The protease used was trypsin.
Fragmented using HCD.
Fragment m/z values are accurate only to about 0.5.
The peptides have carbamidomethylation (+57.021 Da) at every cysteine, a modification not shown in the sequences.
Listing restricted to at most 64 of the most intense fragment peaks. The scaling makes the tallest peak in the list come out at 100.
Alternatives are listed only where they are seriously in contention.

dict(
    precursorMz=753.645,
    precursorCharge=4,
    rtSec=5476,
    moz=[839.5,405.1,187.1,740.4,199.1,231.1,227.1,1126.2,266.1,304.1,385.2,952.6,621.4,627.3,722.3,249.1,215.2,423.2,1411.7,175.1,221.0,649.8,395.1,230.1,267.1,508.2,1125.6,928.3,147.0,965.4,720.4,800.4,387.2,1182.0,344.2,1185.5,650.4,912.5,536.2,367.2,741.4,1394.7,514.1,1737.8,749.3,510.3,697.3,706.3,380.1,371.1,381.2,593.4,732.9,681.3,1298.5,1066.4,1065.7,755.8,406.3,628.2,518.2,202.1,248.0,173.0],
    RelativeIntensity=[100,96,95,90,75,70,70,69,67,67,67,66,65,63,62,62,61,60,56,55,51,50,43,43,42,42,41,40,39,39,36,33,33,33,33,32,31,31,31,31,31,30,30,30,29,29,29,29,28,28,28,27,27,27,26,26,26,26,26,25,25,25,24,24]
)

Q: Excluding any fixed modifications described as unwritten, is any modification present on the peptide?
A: No modifications to list.

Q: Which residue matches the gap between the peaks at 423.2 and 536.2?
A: The observed gap, 113.0, agrees with the residue mass of leucine or isoleucine (L/I), 113.1.

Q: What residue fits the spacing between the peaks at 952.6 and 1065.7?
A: Spacing 113.1 -> leucine or isoleucine (L/I), residue mass 113.1.

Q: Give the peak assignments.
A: 248.0 y2, 385.2 y3, 514.1 y4, 627.3 y5, 740.4 y6, 371.1 y6^2+, 839.5 y7, 952.6 y8, 1065.7 y9, 1125.6 y19^2+, 1182.0 y20^2+, 175.1 b2, 423.2 b4, 536.2 b5, 147.0 a2, 749.3 p-18^4+, 628.2 y5 M+1, 741.4 y6 M+1

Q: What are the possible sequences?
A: SSFTILLSNTETHEEKEILVLLEHQT - 99%

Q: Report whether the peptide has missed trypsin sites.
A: 1 missed: after K16.